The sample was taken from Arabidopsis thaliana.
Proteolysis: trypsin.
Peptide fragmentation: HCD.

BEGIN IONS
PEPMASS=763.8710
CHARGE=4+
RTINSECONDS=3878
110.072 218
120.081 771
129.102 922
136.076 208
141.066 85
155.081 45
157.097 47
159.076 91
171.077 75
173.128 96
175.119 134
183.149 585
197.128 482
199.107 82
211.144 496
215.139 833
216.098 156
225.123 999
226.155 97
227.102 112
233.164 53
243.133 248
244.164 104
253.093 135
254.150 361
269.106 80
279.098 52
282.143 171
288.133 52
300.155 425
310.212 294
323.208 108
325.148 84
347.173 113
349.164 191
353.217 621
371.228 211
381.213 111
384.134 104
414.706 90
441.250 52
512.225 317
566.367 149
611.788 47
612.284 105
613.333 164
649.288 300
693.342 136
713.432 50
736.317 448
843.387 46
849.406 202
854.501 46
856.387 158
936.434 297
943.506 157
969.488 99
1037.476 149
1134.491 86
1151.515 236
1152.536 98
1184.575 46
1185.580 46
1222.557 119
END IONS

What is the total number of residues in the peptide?
27 residues long.

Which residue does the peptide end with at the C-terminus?
R, that is, arginine.

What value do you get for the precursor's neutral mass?
The m/z less the proton mass (1.00728), all multiplied by 4, is 3051.455 Da.

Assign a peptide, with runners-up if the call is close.
ELGVPIVMHDYLTGGFTANTSLSHYC[+71.0371]R
Confidence in the match: good, 90%
Alternatives: none

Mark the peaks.
- 110.07: immonium H
- 120.08: immonium F
- 129.10: int(GV-CO)
- 136.08: immonium Y
- 141.07: int(TG-H2O)
- 157.10: int(GV)
- 159.08: int(TG)
- 175.12: y1
- 183.15: int(PI-CO)
- 197.13: int(VP)
- 211.14: int(PI)
- 215.14: a2
- 216.10: int(NT)
- 225.12: b2-H2O
- 243.13: b2
- 253.09: int(HD)
- 254.15: int(GVP)
- 269.11: int(MH)
- 279.10: int(DY)
- 282.14: b3-H2O
- 300.16: b3
- 310.21: int(VPI)
- 325.15: y4++
- 349.16: y2
- 381.21: b4-H2O
- 384.13: int(MHD)
- 441.25: int(PIVM)
- 512.23: y3
- 611.79: y10++
- 649.29: y4
- 693.34: int(PIVMHD)
- 736.32: y5
- 843.39: y15++
- 849.41: y6
- 936.43: y7
- 1037.48: y8
- 1134.49: y9-NH3
- 1151.52: y9
- 1222.56: y10